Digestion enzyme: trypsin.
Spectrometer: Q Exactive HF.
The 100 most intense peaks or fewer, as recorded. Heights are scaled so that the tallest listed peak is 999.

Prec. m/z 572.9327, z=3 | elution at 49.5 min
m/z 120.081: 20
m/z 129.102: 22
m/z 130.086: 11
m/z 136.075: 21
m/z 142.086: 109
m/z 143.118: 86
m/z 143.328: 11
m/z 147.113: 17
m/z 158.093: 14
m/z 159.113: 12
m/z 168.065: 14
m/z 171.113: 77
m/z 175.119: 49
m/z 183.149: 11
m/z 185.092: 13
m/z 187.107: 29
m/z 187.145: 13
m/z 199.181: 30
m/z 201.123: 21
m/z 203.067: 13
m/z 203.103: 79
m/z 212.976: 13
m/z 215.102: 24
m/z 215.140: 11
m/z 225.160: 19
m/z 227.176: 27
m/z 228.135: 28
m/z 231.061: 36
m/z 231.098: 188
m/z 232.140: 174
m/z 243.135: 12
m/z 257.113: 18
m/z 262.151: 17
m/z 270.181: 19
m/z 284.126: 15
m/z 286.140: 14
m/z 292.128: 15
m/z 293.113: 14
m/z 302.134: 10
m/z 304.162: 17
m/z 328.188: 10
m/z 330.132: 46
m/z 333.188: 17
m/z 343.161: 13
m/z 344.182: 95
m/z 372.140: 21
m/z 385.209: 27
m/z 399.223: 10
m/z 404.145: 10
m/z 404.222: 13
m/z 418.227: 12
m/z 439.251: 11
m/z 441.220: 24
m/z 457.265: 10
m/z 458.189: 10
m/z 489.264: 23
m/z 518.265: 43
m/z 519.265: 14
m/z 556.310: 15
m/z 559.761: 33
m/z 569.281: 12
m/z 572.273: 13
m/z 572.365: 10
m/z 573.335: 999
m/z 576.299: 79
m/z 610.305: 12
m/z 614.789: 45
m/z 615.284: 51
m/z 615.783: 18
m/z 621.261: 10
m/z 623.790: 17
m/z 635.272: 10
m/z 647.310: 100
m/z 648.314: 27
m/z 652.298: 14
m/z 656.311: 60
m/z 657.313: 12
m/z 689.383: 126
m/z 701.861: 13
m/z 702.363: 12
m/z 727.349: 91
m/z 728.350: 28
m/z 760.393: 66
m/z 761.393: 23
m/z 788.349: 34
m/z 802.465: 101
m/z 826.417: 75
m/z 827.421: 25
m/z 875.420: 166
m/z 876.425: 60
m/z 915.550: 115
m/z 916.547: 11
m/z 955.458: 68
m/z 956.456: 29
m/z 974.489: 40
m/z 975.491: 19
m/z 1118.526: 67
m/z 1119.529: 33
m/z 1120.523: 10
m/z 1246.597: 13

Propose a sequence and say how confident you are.
(+42.01)-VDDVQYEVASQHER
Confidence in the match: very strong

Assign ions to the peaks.
142.09 [b1]; 727.35 [y6]; 826.42 [y7]; 955.46 [y8]; 1118.53 [y9]; 656.31 [y5]; 615.28 [y10-NH3^2]; 175.12 [y1]; 330.13 [int. DDV]; 614.79 [y10-H2O^2]; 788.35 [y13^2]; 559.76 [y9^2]; 1119.53 [y9 M+1]; 956.46 [y8 M+1]; 728.35 [y6 M+1]; 827.42 [y7 M+1]; 441.22 [y3]; 372.14 [b3]; 136.08 [imm Y]; 257.11 [b2]; 615.78 [y10-NH3^2 M+1]; 623.79 [y10^2]; 304.16 [y2]; 158.09 [y1-NH3]; 343.16 [int. DVQ]; 569.28 [y4]; 657.31 [y5 M+1]; 458.19 [int. DDVQ]; 1120.52 [y9 M+2]
Another precursor seems to contribute: TELLLSAEAAK (2+), giving 147.11 [y1]; 231.10 [b2]; 344.18 [b3]; 418.23 [y4]; 457.27 [b4]; 489.26 [y5]; 576.30 [y6]; 689.38 [y7]; 802.47 [y8]; 915.55 [y9]